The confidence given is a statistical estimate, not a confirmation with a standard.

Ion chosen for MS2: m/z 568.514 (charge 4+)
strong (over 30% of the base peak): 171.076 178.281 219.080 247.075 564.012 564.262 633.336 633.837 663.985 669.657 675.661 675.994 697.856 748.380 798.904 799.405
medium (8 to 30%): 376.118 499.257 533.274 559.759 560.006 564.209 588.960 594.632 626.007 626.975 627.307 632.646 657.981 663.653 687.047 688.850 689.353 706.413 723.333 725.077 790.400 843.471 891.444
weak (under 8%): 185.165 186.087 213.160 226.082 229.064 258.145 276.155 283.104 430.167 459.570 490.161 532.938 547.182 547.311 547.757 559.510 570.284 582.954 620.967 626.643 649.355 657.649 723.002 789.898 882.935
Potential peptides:
  DMENGQTTEGDHLHGFLIEK (weak)
  DMENGQTTEGDHLHGFLLEK (weak)
Assignments (top candidate):
ion	m/z
a2	219.080
y18^3 iso1	675.994
precursor-17^4	564.262
y18^3	675.661
y14^2 iso1	799.405
y14^2	798.904
y13^2	748.380
y12^2	697.856
precursor-18^4	564.012
b2	247.075
y11^2 iso1	633.837
y11^2	633.336
y17^3	632.646
y16^2	891.444
b3	376.118
y14^3 iso1	533.274
y16^3	594.632
y12-18^2 iso1	689.353
y13^3	499.257
y14-18^2 iso1	790.400
y12-18^2	688.850
y7	843.471
y6	706.413
y16-17^2	882.935
y14^3	532.938
b5	547.182
y14-18^2	789.898
y9^2	547.311
y2	276.155
b2-18	229.064
b4	490.161
y2-18	258.145
GQ internal	186.087

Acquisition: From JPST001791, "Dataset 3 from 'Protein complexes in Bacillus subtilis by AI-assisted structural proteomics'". Organism(s): Bacillus subtilis subsp. subtilis str. 168. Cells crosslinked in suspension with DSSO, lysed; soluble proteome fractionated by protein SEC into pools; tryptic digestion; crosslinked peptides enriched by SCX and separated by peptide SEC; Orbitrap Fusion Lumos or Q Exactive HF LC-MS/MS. Sample details: strain: 168; material: cells, soluble proteome; treatment: in-cell crosslinking with DSSO; extract: crosslinked peptides enriched by cation exchange and size exclusion chromatography. Digestion was done with trypsin. Acquisition was done on Orbitrap Fusion Lumos.